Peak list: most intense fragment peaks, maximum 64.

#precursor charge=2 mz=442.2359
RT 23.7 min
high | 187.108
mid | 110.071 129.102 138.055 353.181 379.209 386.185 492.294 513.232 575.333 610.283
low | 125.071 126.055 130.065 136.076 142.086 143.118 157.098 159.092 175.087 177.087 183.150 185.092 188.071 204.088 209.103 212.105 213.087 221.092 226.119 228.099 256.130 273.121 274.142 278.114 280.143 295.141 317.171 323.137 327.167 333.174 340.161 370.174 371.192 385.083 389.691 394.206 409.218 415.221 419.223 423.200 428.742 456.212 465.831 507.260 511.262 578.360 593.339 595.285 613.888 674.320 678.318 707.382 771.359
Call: HAAVLTNSA
Match confidence: near certain
Mods: none | Mass error: +1.5 ppm | Share of listed intensity explained: 20% | Bonds covered: 6 of 8 | Source protein: Probable aminopeptidase NPEPL1 (NPEPL1, Q8NDH3) | Location: 383-391 | Order taken from the database: H1-A2, S8-A9
Ions assigned: 110.071 Imm-H, 575.333 b6-H2O, 492.294 b5, 379.209 b4, 177.087 y2, 707.382 b7, 280.143 b3, 593.339 b6, 209.103 b2, 273.121 y3-H2O

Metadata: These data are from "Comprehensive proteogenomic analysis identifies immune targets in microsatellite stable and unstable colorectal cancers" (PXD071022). The specimen is from Homo sapiens. Conditions of this sample: material: primary tumor tissue (colon); clinical group: colorectal adenocarcinoma; extract: HLA class I peptides (W6/32 immunoprecipitation). Prep note: protease digestion skipped. Instrument of acquisition: Orbitrap Ascend.